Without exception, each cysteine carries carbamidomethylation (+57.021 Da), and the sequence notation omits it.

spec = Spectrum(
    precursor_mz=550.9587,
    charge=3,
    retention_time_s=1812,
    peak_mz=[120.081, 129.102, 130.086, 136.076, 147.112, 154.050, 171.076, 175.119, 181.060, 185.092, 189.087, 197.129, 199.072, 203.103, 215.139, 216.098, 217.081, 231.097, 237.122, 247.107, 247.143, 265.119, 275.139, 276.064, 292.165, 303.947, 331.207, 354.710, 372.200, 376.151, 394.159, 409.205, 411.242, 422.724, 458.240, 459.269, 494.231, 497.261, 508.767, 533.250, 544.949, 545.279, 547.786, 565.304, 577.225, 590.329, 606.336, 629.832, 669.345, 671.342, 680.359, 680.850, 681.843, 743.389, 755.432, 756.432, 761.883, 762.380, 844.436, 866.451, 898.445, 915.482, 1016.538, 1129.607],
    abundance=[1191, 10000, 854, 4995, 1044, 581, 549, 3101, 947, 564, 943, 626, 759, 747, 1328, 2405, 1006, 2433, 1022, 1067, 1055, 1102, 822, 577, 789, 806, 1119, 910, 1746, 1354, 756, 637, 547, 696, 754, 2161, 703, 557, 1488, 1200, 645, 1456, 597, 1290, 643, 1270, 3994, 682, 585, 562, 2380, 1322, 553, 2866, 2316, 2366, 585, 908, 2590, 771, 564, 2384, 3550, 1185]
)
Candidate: KYTEITATHFQGVR (99%)
Mods: none
Formula: C74H115N21O22
Monoisotopic mass: 1649.8526 Da
Bonds covered: 12 of 13
Species: Mus musculus
Peak labels: 120.081 = imm. F, 136.076 = imm. Y, 175.119 = y1, 197.129 = internal IT-H2O, 203.103 = internal TE-CO, 215.139 = internal IT, 231.097 = internal TE, 237.122 = internal YT-CO, 247.107 = internal YT-H2O, 265.119 = internal YT, 275.139 = b2-NH3, 292.165 = b2, 331.207 = y3, 372.200 = y6^2, 376.151 = internal YTE-H2O, 394.159 = internal YTE, 422.724 = y7^2, 458.240 = y8^2, 459.269 = y4, 508.767 = y9^2, 544.949 = parent-H2O^3, 545.279 = parent-NH3^3, 565.304 = y10^2, 606.336 = y5, 629.832 = y11^2, 671.342 = y12-H2O^2, 680.359 = y12^2, 743.389 = y6, 761.883 = y13^2, 762.380 = y13^2 M+1, 844.436 = y7, 898.445 = y8-NH3, 915.482 = y8, 1016.538 = y9, 1129.607 = y10

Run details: Organism of origin: Mus musculus. Protease for the digest: trypsin. Setup: Q Exactive HF, HCD.